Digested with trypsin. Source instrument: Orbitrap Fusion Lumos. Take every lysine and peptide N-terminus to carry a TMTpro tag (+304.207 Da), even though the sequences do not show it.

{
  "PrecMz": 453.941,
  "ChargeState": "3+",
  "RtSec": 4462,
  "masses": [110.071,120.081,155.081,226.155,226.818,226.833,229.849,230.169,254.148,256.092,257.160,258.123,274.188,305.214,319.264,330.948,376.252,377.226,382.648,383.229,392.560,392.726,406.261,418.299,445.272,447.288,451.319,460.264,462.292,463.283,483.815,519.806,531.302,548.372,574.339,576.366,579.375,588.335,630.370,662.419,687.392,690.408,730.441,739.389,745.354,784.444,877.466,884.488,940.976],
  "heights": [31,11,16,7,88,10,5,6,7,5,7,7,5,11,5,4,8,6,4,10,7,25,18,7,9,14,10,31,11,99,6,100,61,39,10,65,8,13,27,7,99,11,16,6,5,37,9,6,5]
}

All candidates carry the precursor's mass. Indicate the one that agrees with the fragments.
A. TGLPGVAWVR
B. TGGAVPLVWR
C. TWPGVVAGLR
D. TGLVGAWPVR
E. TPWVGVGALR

Best fit: A
How many b and y ions match? 11 for A, 4 for B, 1 for C, 6 for D and 1 for E.

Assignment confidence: 99%
Fragment ions: 274.188: y2 | 460.264: y3 | 531.302: y4 | 630.370: y5 | 687.392: y6 | 784.444: y7 | 392.726: y7++ | 406.261: b1 | 463.283: b2 | 576.366: b3 | 730.441: b5 | 257.160: y2-NH3 | 445.272: b2-H2O | 548.372: a3 | 155.081: PG internal | 254.148: PGV internal | 258.123: AW internal | 305.214: cleaved tag